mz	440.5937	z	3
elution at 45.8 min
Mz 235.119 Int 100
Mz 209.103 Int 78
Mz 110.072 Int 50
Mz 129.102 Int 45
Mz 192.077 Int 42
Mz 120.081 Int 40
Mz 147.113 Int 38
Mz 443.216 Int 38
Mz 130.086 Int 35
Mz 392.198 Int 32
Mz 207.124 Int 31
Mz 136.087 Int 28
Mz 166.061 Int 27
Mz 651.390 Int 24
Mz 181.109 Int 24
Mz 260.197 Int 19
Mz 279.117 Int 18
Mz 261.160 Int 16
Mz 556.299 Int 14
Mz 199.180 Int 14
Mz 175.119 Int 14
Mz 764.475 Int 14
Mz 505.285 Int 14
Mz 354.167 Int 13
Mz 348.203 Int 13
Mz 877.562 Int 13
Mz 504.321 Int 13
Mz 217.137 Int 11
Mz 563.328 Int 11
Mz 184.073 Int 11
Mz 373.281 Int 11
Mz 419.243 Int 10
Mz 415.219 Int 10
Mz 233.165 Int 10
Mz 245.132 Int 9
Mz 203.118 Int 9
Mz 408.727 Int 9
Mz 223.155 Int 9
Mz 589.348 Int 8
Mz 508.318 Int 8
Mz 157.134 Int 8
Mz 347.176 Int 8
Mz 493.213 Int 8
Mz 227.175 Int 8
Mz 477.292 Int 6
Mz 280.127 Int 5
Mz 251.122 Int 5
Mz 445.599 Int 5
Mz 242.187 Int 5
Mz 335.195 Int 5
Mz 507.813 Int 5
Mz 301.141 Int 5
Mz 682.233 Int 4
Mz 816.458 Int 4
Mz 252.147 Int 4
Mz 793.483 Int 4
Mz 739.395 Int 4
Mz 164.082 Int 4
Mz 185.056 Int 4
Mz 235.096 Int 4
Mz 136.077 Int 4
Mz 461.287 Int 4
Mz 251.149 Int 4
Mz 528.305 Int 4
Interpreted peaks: immonium H at 110.07 | immonium F at 120.08 | y1-H2O at 129.10 | y1-NH3 at 130.09 | y1 at 147.11 | a2 at 181.11 | internal IL-CO at 199.18 | internal HP-CO at 207.12 | b2 at 209.10 | internal ML-CO at 217.14 | internal HI-CO at 223.16 | internal IL at 227.18 | internal LF-CO at 233.17 | internal HP at 235.12 | y2-H2O at 242.19 | internal ML at 245.13 | internal FM-CO at 251.12 | internal HI at 251.15 | y2 at 260.20 | internal LF at 261.16 | internal FM at 279.12 | b6++ at 335.20 | internal PHI at 348.20 | y3 at 373.28 | internal LFM at 392.20 | b7++ at 408.73 | a4 at 415.22 | b4 at 443.22 | internal PHIL at 461.29 | y4 at 504.32 | internal ILFM at 505.29 | y8++ at 507.81 | a5 at 528.31 | b5 at 556.30 | y5 at 651.39 | internal PHILFM at 739.40 | y6 at 764.48 | b7 at 816.46 | y7 at 877.56
Candidate: AHPHILFMLLK (confident, 99%)
Mods: none; Monoisotopic mass: 1318.7584 Da; Explained intensity: 76%; From protein: Calcium-binding protein 39-like (CAB39L, Q9H9S4); Order not shown by the fragments: A1-H2

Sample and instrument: Taxon: Homo sapiens. Fragmentation was carried out by HCD.